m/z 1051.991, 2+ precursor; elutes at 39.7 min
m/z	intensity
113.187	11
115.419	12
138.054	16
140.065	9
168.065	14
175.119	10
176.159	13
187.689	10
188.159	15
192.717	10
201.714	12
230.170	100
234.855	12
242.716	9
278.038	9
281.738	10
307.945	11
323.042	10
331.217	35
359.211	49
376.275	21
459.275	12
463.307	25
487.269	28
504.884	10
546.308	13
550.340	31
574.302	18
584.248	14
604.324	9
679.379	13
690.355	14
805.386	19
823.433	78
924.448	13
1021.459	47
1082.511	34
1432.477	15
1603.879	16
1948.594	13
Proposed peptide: [TMT6plex]-EQSGSSTN[Deamidated]GSN[Deamidated]GSESSK[TMT6plex] 0.98
Monoisotopic mass: 2101.9653 Da
Bonds covered: 10 of 16
Protein's organism: Homo sapiens
Measured neutral mass: 2101.967 Da
Fragment matches: 376.275 y1, 463.307 y2, 550.340 y3, 679.379 y4, 823.433 y6, 1082.511 y9, 359.211 b1, 487.269 b2, 574.302 b3, 805.386 b6, 1021.459 b8, 331.217 a1, 459.275 a2, 546.308 a3, 230.170 whole tag

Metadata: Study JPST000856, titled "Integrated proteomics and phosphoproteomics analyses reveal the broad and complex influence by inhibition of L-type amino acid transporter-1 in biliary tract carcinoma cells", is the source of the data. The biological material was derived from Homo sapiens. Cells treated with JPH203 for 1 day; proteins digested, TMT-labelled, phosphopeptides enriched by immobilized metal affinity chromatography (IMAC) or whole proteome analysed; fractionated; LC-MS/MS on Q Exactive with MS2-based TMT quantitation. Conditions of this sample: strain: KKU-100; material: biliary tract cancer cells; extract: whole proteome. Cleavage enzyme: trypsin. Measurements were performed with Q Exactive as the instrument.